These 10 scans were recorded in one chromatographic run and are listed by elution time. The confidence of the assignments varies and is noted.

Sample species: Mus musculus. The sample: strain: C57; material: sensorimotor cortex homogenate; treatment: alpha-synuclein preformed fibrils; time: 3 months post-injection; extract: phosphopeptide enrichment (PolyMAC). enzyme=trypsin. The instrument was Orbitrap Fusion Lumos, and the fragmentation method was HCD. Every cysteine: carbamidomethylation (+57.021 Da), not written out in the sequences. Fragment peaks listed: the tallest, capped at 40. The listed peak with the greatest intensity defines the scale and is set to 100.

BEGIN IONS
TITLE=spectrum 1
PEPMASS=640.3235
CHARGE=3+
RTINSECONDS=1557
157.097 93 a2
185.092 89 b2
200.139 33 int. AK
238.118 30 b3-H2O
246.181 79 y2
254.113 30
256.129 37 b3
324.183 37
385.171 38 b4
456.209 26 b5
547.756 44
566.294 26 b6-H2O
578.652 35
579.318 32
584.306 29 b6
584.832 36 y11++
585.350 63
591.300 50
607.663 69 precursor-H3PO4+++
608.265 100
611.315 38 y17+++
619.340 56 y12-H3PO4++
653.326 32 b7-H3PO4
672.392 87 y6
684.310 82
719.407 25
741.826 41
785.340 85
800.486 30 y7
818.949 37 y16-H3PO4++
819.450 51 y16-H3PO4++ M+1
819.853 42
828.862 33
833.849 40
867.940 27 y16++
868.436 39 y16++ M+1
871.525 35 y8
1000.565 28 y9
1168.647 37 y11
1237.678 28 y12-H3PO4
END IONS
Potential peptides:
1. SPAEAKS[Phospho]PAEAKSPIEVK (prob. 99%)
PTMs: phosphorylation on S7 | Calculated mass: 1917.9449 Da | Protein match: Neurofilament heavy polypeptide (Nefh, P19246) | Residues: 751-768 | Taxon: Mus musculus | Neutral mass: 1917.949 Da | Stretches of unproven order: P8-A9, S13-E16, V17-K18

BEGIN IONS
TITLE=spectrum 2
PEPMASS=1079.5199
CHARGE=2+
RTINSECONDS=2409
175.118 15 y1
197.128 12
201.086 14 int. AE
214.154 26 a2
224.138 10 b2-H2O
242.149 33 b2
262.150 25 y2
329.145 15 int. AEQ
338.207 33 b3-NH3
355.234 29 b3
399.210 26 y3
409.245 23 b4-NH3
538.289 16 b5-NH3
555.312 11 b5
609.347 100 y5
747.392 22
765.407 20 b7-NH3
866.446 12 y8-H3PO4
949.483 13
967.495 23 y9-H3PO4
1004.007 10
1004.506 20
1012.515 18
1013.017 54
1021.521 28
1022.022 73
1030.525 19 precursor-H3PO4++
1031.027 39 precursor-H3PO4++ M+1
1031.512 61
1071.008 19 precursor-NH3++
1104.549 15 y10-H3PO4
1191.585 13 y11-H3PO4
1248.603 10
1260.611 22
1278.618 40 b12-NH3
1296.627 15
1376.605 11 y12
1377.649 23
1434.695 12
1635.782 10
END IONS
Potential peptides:
1. QLLAEQVSSHTTSS[Phospho]PLHSR (prob. 95%)
PTMs: phosphorylation on S14 | Calculated mass: 2157.0216 Da | Protein match: Syntaxin-16 (Stx16, Q8BVI5) | Residues: 22-40 | Taxon: Mus musculus | Neutral mass: 2157.025 Da | Stretches of unproven order: Q1-L2, A4-E5, Q6-V7, S8-S14, P15-L16

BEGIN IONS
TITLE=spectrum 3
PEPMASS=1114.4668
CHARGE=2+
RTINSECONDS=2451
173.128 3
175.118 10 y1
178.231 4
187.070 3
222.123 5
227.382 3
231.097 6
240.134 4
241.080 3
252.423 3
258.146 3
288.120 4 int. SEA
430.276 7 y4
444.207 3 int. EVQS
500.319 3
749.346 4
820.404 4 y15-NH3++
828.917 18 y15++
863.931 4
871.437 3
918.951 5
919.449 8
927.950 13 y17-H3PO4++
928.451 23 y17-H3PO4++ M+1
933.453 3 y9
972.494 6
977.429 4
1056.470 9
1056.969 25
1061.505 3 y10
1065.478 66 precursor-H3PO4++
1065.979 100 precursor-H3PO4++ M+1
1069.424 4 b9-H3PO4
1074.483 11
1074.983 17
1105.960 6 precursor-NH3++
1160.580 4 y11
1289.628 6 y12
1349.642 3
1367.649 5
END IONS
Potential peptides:
1. CDES[Phospho]PNREVQSSEAEALAR (prob. 90%)
PTMs: phosphorylation on S4 | Calculated mass: 2226.9213 Da | Protein match: GTP-binding protein Di-Ras2 (Diras2, Q5PR73) | Residues: 123-141 | Taxon: Mus musculus | Neutral mass: 2226.919 Da | Stretches of unproven order: C1-S4, P5-R7, S11-E15, A16-A18

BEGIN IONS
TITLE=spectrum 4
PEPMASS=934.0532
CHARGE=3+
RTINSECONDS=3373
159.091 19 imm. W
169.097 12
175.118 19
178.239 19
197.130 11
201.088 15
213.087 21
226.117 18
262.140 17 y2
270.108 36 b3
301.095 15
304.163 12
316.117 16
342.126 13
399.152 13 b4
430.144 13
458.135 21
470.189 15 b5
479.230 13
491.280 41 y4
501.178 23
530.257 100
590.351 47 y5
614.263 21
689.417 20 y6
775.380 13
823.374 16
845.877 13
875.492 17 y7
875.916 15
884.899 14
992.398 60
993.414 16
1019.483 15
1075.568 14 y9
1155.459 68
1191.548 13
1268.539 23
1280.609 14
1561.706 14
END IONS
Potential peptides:
1. GPDEAIEDGEEGS[Phospho]EDDAEWVVTKDK (prob. 90%)
PTMs: phosphorylation on S13 | Calculated mass: 2799.1284 Da | Protein match: EH domain-containing protein 2 (Ehd2, Q8BH64) | Residues: 426-450 | Taxon: Mus musculus | Neutral mass: 2799.138 Da | Stretches of unproven order: G1-D3, I6-D16, A17-E18, T22-K23, D24-K25

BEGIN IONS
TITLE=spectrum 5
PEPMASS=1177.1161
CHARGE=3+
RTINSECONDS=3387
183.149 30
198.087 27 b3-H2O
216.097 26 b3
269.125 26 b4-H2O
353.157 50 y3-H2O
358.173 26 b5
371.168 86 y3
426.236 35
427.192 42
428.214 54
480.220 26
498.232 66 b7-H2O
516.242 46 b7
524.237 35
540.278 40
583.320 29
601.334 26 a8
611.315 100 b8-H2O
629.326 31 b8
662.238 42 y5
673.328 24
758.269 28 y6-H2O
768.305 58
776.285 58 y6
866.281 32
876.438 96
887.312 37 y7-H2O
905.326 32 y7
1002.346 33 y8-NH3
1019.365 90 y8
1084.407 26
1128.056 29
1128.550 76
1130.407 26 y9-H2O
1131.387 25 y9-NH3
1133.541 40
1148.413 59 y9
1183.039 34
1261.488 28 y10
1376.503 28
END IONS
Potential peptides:
1. GASAATGIPLES[Phospho]DEDSNDNDNDLENENCMHTN (prob. 80%)
2. GASAATGIPLESDEDS[Phospho]NDNDNDLENENCMHTN (prob. 10%)
These differ only in where the modification sits.
Protein match: Ubiquitin carboxyl-terminal hydrolase 15 (Usp15, Q8R5H1) | Residues: 950-981 | Taxon: Mus musculus | Neutral mass: 3528.326 Da

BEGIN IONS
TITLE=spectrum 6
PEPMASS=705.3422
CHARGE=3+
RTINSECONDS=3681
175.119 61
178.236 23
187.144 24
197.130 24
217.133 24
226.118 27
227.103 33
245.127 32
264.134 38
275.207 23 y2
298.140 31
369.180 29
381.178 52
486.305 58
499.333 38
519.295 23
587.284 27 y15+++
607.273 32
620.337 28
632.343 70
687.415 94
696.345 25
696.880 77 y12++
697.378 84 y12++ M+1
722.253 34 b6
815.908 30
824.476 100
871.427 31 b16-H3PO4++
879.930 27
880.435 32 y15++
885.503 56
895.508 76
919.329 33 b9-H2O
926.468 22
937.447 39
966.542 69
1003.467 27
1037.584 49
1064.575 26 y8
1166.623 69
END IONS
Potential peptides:
1. [Gln->pyro-Glu]-QRSS[Phospho]EAASGIQQCLFLKK (prob. 30%)
2. [Gln->pyro-Glu]-QRS[Phospho]SEAASGIQQCLFLKK (prob. 15%)
These differ only in where the modification sits.
Neutral mass: 2113.005 Da

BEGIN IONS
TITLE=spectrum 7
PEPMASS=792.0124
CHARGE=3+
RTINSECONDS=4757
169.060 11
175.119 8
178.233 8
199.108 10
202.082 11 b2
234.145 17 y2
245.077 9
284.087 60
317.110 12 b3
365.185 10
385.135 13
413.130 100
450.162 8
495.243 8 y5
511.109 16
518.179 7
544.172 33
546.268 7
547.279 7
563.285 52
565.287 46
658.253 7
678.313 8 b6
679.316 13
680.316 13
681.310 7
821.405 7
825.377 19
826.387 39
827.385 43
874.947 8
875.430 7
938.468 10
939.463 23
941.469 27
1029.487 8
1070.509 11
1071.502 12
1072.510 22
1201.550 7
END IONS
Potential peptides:
1. NSDLFTVLSRSS[Phospho]S[Phospho]PDLSSSSK (prob. 20%)
2. NSDLFTVLSRS[Phospho]SS[Phospho]PDLSSSSK (prob. 15%)
3. NSDLFTVLS[Phospho]RSSS[Phospho]PDLSSSSK (prob. 15%)
4. NSDLFTVLSRSSS[Phospho]PDLS[Phospho]SSSK (prob. 5%)
These differ only in where the modification sits.
Neutral mass: 2373.015 Da

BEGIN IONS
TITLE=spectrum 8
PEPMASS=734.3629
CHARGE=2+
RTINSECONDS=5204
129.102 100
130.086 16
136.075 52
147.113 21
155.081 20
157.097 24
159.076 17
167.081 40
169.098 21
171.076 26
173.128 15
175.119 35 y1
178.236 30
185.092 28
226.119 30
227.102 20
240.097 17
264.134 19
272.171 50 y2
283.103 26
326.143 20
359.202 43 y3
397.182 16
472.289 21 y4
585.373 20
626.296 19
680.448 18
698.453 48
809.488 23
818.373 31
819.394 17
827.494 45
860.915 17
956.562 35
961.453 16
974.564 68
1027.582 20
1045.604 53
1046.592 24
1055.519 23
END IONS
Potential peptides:
1. KKEQS[Phospho]DISISPR (prob. 70%)
2. KKEQSDIS[Phospho]ISPR (prob. 15%)
These differ only in where the modification sits.
Protein match: Arginine/serine-rich coiled-coil protein 2 (Rsrc2, S4R2L4) | Residues: 23-34 | Taxon: Mus musculus | Neutral mass: 1466.711 Da

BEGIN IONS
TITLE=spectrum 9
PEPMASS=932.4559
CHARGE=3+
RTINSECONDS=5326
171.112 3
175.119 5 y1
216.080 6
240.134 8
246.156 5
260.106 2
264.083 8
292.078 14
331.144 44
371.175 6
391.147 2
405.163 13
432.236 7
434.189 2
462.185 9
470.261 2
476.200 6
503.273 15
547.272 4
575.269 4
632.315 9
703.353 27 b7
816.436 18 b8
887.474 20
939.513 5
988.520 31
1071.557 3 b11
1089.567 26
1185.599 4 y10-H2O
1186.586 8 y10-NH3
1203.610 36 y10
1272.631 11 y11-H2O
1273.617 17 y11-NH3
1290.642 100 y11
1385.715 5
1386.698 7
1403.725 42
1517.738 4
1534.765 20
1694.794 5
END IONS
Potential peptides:
1. AASQTFPLGPTHEPASALM[Oxidation]EPLPCTR (prob. 60%)
Neutral mass: 2794.346 Da

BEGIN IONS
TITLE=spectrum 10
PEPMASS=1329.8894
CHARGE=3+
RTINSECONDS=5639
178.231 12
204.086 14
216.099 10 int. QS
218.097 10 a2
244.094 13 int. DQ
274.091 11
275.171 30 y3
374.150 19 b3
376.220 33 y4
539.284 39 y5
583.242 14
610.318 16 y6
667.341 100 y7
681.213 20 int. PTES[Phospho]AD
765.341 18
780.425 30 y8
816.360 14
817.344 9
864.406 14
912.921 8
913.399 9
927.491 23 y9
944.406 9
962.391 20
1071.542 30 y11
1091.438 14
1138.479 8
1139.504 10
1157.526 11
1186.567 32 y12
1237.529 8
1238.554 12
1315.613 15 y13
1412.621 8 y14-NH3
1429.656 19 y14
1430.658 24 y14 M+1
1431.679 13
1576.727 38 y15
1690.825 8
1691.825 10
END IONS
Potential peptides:
1. NMQPTES[Phospho]ADS[Phospho]LVEYGEGDQSIFNEDGSFIGAYTGAK (prob. 25%)
2. NMQPT[Phospho]ESADS[Phospho]LVEYGEGDQSIFNEDGSFIGAYTGAK (prob. 15%)
3. NMQPT[Phospho]ES[Phospho]ADSLVEYGEGDQSIFNEDGSFIGAYTGAK (prob. 10%)
4. NMQPTES[Phospho]ADSLVEYGEGDQS[Phospho]IFNEDGSFIGAYTGAK (prob. 10%)
These differ only in where the modification sits.
Neutral mass: 3986.646 Da